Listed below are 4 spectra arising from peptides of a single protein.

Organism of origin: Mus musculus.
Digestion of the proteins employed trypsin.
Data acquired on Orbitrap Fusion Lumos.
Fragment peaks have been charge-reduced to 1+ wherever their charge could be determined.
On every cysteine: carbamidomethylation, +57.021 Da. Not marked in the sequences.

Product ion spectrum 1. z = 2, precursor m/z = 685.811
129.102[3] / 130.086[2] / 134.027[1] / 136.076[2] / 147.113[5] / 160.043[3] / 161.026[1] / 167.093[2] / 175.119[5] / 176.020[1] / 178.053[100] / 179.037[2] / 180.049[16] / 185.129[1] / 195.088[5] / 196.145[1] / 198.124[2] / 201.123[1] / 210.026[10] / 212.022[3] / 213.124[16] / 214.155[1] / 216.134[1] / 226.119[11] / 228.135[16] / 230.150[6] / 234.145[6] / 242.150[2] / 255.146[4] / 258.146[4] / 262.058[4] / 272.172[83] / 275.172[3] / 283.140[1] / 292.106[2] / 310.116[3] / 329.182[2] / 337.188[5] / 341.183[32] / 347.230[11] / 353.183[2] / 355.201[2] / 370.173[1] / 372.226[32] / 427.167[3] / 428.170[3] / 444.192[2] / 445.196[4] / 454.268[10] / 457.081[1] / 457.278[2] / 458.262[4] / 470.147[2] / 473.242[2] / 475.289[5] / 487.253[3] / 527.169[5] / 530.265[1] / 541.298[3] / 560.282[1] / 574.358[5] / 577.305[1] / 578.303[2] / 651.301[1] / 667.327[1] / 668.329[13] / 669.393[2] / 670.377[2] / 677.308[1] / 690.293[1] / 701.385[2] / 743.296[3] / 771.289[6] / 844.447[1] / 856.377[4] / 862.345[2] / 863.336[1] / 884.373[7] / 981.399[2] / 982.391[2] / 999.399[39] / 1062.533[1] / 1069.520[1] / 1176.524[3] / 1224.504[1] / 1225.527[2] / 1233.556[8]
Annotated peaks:
mz,ion
129.102,y1-H2O+
130.086,y1-NH3+
147.113,y1+
167.093,a2+
195.088,b2+
258.146,y2-NH3+
275.172,y2+
292.106,b3-H2O+
310.116,b3+
355.201,y3-NH3+
372.226,y3+
470.147,b4+
473.242,int. PFLD
487.253,y4+
527.169,b5+
677.308,precursor-NH3++
743.296,a7+
771.289,b7+
844.447,y7+
856.377,a8+
884.373,b8+
981.399,b9-H2O+
999.399,b9+
1176.524,y10+
1224.504,b11+
1233.556,y11+
Hits:
#1 HGDCGPFLDPQK (0.99)

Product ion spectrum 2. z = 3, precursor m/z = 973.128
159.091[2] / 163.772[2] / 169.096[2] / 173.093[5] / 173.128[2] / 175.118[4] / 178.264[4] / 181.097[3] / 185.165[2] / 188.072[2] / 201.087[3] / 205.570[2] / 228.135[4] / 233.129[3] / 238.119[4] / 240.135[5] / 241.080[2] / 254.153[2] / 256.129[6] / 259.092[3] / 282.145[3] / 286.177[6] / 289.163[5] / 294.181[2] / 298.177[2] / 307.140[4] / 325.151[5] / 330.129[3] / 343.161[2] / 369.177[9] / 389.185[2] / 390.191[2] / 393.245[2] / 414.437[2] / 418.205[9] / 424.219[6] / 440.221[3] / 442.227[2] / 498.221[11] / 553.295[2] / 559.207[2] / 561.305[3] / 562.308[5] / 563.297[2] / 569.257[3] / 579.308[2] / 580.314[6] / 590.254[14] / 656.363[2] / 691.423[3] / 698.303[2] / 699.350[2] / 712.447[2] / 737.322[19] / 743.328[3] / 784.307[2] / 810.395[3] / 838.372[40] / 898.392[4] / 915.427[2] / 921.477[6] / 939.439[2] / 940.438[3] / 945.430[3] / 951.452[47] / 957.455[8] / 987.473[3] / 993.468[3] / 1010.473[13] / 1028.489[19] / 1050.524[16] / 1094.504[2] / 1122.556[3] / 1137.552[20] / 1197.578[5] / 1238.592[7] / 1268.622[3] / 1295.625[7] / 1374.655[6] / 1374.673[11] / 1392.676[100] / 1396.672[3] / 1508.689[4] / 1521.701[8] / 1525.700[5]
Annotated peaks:
mz,ion
169.096,int. AP
173.093,b2+
175.118,y1+
201.087,int. EA
238.119,int. PGT-H2O
240.135,int. APA
241.080,int. EE-H2O
256.129,int. PGT
259.092,int. EE
286.177,b3+
289.163,y2+
330.129,int. EEA
343.161,int. PGTS
369.177,int. EAPA
418.205,y3+
442.227,int. PGTSV
498.221,int. PAAEE
553.295,b6-NH3+
590.254,y5+
737.322,y6+
810.395,b8-H2O+
838.372,y7+
939.439,b9-H2O+
940.438,b9-NH3+
951.452,y8+
957.455,b9+
1010.473,b10-H2O+
1028.489,b10+
1050.524,y9+
1137.552,y10+
1238.592,y11+
1295.625,y12+
1374.673,y13-H2O+
1392.676,y13+
1396.672,b14+
1508.689,b15-NH3+
1525.700,b15+
Hits:
#1 TALLGNEEEAPAAEEPGTSVLTFGDENR (0.99)

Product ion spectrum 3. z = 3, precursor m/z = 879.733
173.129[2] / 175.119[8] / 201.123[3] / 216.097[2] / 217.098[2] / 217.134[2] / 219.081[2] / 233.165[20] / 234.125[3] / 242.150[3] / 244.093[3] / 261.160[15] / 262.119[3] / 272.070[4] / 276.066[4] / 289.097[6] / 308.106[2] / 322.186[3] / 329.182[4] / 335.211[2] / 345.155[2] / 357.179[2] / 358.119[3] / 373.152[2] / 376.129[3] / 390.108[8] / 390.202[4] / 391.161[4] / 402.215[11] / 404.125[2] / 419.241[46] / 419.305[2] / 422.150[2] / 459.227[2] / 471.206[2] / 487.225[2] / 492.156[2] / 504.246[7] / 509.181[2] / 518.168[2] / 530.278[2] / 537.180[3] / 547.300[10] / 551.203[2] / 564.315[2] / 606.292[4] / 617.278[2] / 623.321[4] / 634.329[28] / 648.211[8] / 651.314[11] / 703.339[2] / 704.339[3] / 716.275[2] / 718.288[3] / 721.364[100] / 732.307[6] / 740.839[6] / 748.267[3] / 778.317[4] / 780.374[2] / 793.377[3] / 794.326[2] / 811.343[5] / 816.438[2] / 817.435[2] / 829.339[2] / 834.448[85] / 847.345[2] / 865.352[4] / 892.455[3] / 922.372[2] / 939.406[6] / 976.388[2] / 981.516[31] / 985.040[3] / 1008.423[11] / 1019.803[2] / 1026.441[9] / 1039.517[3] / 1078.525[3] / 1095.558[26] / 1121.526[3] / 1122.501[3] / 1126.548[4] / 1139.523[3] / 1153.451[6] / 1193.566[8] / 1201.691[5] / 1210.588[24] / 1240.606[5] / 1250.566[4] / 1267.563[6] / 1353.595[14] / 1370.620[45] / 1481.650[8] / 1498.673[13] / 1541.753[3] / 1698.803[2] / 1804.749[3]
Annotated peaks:
mz,ion
173.129,int. SL-CO
175.119,y1+
201.123,int. SL
216.097,int. QS
233.165,a2+
234.125,int. NF-CO
242.150,int. LQ
244.093,int. EN
261.160,b2+
262.119,int. NF
276.066,int. CD
289.097,int. CQ
308.106,int. FC
322.186,y2+
329.182,int. QSL
357.179,int. LEN
358.119,int. CQS-H2O
373.152,int. ENF-H2O
376.129,int. CQS
390.108,int. CDN
390.202,b3+
391.161,int. ENF
402.215,y3-NH3+
404.125,int. QCD
419.241,y3+
422.150,int. NFC
487.225,b4-NH3+
504.246,b4+
518.168,int. QCDN
530.278,y4-NH3+
537.180,int. CDNF
547.300,y4+
623.321,a5+
634.329,y5+
651.314,b5+
704.339,y6-NH3+
721.364,y6+
740.839,y12-H2O++
794.326,b6-NH3+
811.343,b6+
816.438,y7-H2O+
817.435,y7-H2O+ iso1
834.448,y7+
922.372,b7-NH3+
939.406,b7+
981.516,y8+
1008.423,b8-H2O+
1026.441,b8+
1078.525,y9-NH3+
1095.558,y9+
1122.501,b9-NH3+
1139.523,b9+
1193.566,y10-NH3+
1210.588,y10+
1250.566,b10-NH3+
1353.595,y11-NH3+
1370.620,y11+
1481.650,y12-NH3+
1498.673,y12+
1698.803,y14+
Hits:
#1 FLENFCQSLQCDNFLSSQPFR (0.99)

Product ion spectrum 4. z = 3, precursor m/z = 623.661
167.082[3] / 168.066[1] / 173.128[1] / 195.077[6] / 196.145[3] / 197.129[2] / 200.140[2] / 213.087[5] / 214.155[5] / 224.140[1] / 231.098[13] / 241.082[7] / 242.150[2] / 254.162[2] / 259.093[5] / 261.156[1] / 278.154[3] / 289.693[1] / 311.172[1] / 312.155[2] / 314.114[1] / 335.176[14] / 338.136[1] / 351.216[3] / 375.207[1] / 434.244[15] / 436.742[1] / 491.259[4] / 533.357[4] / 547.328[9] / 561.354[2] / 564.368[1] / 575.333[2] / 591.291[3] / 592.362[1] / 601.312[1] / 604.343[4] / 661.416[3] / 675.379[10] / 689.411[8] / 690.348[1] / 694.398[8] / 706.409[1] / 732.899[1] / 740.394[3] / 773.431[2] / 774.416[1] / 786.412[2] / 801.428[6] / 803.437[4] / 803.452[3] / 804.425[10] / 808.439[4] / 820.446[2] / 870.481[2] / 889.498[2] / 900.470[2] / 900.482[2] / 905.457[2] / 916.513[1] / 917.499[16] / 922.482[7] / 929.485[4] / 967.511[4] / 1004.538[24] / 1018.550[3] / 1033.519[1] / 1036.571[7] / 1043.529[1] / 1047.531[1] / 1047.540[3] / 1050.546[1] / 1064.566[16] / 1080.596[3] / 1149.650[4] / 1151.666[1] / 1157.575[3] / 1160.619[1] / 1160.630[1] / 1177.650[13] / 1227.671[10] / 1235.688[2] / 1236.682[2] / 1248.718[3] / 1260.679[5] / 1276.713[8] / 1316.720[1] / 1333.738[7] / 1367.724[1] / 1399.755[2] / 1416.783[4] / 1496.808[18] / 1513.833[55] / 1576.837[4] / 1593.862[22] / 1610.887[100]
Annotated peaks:
mz,ion
214.155,int. LQ-CO
231.098,a2+
241.082,b2-H2O+
242.150,int. LQ
254.162,int. PR
259.093,b2+
278.154,y2+
335.176,y3+
338.136,b3-H2O+
351.216,int. PPR
434.244,y4+
547.328,y5+
561.354,int. PPRPL
591.291,b5-H2O+
592.362,int. PRPLQ
689.411,int. PPRPLQ
694.398,y6+
801.428,b7-H2O+
808.439,y7+
905.457,y8-NH3+
922.482,y8+
929.485,b8-H2O+
1033.519,y9-NH3+
1043.529,b9-H2O+
1050.546,y9+
1157.575,b10-H2O+
1260.679,y11+
1399.755,y12-NH3+
1416.783,y12+
1496.808,y13-NH3+
1513.833,y13+
1593.862,y14-NH3+
1610.887,y14+
Hits:
#1 EEPPRPLQNNFIVGMK (0.99)

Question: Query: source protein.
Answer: Scm polycomb group protein like 2 (Scml2, B1AVB3).

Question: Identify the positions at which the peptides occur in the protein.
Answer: EEPPRPLQNNFIVGMK (139-154), TALLGNEEEAPAAEEPGTSVLTFGDENR (238-265), HGDCGPFLDPQK (744-755), FLENFCQSLQCDNFLSSQPFR (828-848).

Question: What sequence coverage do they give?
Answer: Out of 969 residues, 77; that is 8%.